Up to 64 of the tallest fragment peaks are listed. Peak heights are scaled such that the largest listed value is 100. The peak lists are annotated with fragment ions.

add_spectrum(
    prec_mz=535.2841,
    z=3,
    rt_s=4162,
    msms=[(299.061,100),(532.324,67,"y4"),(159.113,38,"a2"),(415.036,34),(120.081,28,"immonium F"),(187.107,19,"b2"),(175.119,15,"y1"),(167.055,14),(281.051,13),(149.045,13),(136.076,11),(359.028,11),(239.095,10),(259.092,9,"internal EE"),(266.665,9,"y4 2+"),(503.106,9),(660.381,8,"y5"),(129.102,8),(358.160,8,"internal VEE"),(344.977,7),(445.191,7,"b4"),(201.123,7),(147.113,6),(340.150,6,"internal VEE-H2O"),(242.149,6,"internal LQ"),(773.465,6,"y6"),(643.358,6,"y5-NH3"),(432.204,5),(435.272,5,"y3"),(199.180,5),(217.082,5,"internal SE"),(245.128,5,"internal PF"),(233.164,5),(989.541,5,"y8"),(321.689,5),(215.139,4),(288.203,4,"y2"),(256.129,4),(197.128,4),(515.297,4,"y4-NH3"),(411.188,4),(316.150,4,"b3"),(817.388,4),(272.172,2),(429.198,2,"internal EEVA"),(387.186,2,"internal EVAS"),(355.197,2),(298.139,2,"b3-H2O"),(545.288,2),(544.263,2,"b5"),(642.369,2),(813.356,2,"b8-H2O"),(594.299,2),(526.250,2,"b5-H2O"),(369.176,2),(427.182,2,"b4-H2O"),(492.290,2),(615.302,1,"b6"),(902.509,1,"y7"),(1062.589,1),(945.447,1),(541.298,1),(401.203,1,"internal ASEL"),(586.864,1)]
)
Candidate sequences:
#1 SVEEVASELQPFLR, 99%
PTMs: none
Chemical formula: C71H114N18O24
Calculated monoisotopic mass: 1602.8253 Da
Mass error: +3.2 ppm
Share of listed intensity explained: 48%
Backbone bonds with an ion: 12 of 13
From protein: Desmoplakin (DSP, A0A452EHR7)
Protein's organism: Capra hircus
Neutral mass: 1602.830 Da

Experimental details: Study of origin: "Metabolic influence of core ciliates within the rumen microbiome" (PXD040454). The sample was obtained from Capra hircus. Conditions of this sample: material: rumen fluid. The protein sample was treated with trypsin for digestion. Acquisition instrument: Q Exactive HF.